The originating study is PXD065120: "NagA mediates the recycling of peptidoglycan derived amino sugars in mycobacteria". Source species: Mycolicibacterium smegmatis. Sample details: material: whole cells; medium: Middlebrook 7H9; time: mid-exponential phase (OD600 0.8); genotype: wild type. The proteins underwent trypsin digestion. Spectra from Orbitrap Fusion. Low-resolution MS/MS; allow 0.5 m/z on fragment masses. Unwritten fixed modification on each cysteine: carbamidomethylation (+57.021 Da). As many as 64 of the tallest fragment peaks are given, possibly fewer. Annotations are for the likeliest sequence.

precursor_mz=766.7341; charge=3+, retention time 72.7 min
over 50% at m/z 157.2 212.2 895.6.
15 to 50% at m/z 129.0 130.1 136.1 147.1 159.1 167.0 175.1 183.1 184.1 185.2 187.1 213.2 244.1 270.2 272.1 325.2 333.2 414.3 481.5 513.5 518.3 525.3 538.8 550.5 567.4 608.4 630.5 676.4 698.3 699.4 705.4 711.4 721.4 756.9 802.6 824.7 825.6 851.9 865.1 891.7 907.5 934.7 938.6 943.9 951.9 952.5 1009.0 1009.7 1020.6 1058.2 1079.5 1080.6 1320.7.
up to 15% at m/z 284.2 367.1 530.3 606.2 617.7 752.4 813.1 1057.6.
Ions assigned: y1 +K 147.1 | y2 +W 333.2 | y4 +YA 567.4 | y4(2+) 284.2 | y9 1079.5 | y14(2+) 802.6 | y15(2+) +V 851.9 | y16(2+) +S 895.6 | y17(2+) +L 951.9 | y18(2+) +N 1009.0 | y19(2+) +P 1057.6 | y19(3+) 705.4 | b2 +AI 185.2 | y1-H2O 129.0 | y6-H2O 721.4 | a2 157.2 | b2-H2O or y2(2+) 167.0 | imm. Y 136.1 | imm. W 159.1 | y9+i 1080.6
Top hit: AIPNLSVVRPGDPNETAYAWK (99%)
Modifications: none
Molecular formula: C104H160N28O31
Mass error: +0.0 ppm
Intensity explained: 41%
Cleavages seen: 10 of 20
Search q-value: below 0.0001
Protein: Transketolase (tkt, A0QWY0)
Protein positions: 514-534
Protein's organism: Mycolicibacterium smegmatis
Residues whose order the peaks leave open: A1-I2, V8-D12, P13-A17, Y18-A19